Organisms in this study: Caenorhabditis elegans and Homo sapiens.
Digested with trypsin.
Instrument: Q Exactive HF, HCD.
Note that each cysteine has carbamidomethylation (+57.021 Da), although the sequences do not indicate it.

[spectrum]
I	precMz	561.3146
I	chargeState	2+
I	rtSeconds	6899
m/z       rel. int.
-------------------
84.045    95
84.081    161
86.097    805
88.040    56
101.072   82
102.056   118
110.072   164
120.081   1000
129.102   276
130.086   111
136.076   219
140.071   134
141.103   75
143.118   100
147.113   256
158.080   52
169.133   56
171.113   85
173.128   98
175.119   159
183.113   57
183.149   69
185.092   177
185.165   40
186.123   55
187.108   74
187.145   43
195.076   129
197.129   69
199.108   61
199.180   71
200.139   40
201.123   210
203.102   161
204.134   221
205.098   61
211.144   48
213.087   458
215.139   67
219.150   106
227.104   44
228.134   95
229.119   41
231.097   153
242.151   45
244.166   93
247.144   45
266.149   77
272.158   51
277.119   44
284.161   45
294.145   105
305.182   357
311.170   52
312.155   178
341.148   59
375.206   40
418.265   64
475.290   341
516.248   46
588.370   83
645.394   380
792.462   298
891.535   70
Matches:
* ETVFGIGLTGK, probability 0.99
PTMs: none; Theoretical neutral mass: 1120.6128 Da; Precursor error: +1.6 ppm; Matched intensity: 76%; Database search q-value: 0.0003; From protein: TRYpsin-like protease (try-16, O62231); Precursor neutral mass: 1120.615 Da; Order taken from the database: E1-T2
Annotated peaks: y1 (147.113), y2 (204.134), y3 (305.182), y4 (418.265), y5 (475.290), y6 (588.370), y7 (645.394), y8 (792.462), y9 (891.535), b2 (231.097), y1-18 (129.102), y1-17 (130.086), y2-18 (186.123), y2-17 (187.108), b2-18 (213.087), b3-18 (312.155), b5-18 (516.248), a1 (102.056), a2 (203.102), int. GI-28 (143.118), int. GI (171.113), int. TV-28 (173.128), int. TV-18 (183.113), int. LT-28 (187.145), int. LT-18 (197.129), int. TV (201.123), int. FG (205.098), int. LT (215.139), int. VF-28 (219.150), int. GIG (228.134), int. VF (247.144), int. GLT (272.158), int. FGIG (375.206), imm(E-18) (84.045), imm(K-17) (84.081), imm(L/I) (86.097), imm(F) (120.081)